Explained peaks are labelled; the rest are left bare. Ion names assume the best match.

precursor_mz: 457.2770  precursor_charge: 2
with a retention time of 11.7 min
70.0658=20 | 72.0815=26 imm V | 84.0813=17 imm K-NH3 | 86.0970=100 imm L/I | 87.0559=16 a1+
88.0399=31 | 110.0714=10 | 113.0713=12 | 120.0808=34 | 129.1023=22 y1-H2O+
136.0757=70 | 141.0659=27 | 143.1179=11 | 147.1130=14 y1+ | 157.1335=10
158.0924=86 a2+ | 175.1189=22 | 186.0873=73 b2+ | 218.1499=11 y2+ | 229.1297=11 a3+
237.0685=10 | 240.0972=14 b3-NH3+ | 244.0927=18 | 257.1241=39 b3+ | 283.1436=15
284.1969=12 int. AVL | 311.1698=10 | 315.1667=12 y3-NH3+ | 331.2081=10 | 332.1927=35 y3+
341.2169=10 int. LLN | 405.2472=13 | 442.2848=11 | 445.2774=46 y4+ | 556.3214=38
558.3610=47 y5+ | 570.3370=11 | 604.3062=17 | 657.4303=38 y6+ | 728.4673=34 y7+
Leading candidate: NAAVLLNAK
Estimated confidence: 0.99
Molecular formula: C40H72N12O12 | Calculated mass: 912.5393 Da | Bond coverage: 7 of 8 | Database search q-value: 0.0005 | Observed mass: 912.539 Da

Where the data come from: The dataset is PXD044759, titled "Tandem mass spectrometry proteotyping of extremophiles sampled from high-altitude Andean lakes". Environmental isolates cultivated from high-altitude Andean lakes were identified by tandem mass spectrometry proteotyping and compared with 16S rRNA gene sequencing. This dataset holds the shotgun proteome of isolate SS13, a potential new genus related to Chromatiaceae/Alteromonadaceae, searched against a Rheinheimera pan-proteome and its own genome-derived database. The sample: organism: unclassified Chromatiaceae bacterium; strain: isolate SS13; material: cells. Protein cleavage by trypsin. Instrument | Q Exactive HF.